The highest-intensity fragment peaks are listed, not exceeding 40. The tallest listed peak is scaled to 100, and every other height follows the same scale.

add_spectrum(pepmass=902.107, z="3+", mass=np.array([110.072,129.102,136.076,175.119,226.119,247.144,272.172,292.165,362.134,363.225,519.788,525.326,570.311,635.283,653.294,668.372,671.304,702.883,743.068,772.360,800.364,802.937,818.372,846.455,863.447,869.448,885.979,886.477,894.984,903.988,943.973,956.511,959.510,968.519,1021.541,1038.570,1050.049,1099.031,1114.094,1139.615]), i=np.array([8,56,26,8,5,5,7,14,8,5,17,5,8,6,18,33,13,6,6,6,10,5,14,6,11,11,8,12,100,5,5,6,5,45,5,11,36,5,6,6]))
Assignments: y1 +R 175.12, y2 +P 272.17, y4 +PR 525.33, y6^2 +SL 363.23, y9 +PSE 1038.57, y9^2 519.79, y10 +T 1139.62, y10^2 570.31, y12^2 +PV 668.37, y17^2 943.97, y19^2 +YF 1099.03, b5 671.30, b6 +F 818.37, y9-17 1021.54, y13-98^2 702.88, y15-98^2 802.94, y16-98^2 846.46, y17-98^2 894.98, y18-98^2 968.52, y19-98^2 1050.05, y20-98^2 1114.09, b3-18 362.13, b5-18 653.29, b6-18 800.36, precursor-98^3 869.45, internal YK 292.17, Imm-Y 136.08
First choice: ESYKYFPSSLS(+79.97)PVTPSESLPRPR
Confidence in the match: 95%
Competing matches: none
Bonds covered: 10 of 22
Protein match: CXXC-type zinc finger protein 1 (CXXC1, Q9P0U4)

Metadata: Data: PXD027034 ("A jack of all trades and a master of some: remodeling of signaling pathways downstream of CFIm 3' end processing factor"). Sample source (organism): Homo sapiens. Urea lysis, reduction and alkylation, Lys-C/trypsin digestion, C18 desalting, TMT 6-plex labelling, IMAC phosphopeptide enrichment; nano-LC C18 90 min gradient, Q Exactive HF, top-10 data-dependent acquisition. Sample conditions: material: cultured cells (cell line). The mass spectrometer used for acquisition was Q Exactive HF.